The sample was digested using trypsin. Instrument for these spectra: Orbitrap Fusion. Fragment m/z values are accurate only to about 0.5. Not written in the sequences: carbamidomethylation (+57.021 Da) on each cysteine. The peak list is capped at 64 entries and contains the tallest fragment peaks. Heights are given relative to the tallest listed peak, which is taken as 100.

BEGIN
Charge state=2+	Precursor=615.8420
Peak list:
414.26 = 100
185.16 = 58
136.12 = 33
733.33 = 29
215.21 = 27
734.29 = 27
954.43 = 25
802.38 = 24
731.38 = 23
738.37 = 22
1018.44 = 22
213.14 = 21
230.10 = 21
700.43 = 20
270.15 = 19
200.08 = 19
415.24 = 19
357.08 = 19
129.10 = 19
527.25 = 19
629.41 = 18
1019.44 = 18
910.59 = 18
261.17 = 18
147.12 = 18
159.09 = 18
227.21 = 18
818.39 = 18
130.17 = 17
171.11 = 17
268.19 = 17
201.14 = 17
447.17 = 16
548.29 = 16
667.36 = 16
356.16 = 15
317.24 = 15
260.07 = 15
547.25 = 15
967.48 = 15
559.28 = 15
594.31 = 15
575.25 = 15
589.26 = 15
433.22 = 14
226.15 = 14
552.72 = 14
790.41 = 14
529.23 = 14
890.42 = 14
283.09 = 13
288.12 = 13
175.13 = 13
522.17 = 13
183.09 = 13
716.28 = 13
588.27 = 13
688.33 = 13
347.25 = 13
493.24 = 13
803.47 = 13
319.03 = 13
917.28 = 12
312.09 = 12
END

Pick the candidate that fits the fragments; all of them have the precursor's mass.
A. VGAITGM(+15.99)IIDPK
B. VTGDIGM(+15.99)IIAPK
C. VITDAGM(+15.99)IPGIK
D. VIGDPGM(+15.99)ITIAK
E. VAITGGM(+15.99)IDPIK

Answer: C

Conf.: 99%
Marked peaks:
129.10 y1-H2O
147.12 y1
185.16 a2
213.14 b2
260.07 y2
317.24 y3
414.26 y4
415.24 y4 13C
527.25 y5
731.38 y7
802.38 y8
803.47 y8 13C
1018.44 y10